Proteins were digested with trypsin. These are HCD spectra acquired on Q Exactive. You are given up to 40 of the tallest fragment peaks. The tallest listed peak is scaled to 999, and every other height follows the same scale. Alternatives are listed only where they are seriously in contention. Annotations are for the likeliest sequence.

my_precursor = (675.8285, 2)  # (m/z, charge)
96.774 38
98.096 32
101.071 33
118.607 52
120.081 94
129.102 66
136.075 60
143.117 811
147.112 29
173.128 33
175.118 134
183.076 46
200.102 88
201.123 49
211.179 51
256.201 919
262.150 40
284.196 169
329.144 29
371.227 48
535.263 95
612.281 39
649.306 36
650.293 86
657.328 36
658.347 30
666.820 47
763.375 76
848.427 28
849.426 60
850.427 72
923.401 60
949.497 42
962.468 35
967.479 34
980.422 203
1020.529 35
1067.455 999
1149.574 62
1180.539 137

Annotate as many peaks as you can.
175.12 [y1 +R], 262.15 [y2 +S], 535.26 [y4 +C[Carbamidomethyl]L], 650.29 [y5 +D], 763.38 [y6 +L], 923.40 [y7 +C[Carbamidomethyl]], 980.42 [y8 +G], 1067.46 [y9 +S], 1180.54 [y10 +L], 284.20 [b2 +[Carbamidomethyl]-LL], 371.23 [b3 +S], 143.12 [a1], 256.20 [a2], 666.82 [precursor-H2O++], 173.13 [internal-LS-CO], 201.12 [internal-LS]

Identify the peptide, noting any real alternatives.
- [Carbamidomethyl]-LLSGC[Carbamidomethyl]LDC[Carbamidomethyl]LSR (confidence 85%)

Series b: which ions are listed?
b2 and b3.

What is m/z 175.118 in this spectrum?
The m/z 175.118 peak is y1, meaning the last residue (R), charge 1+.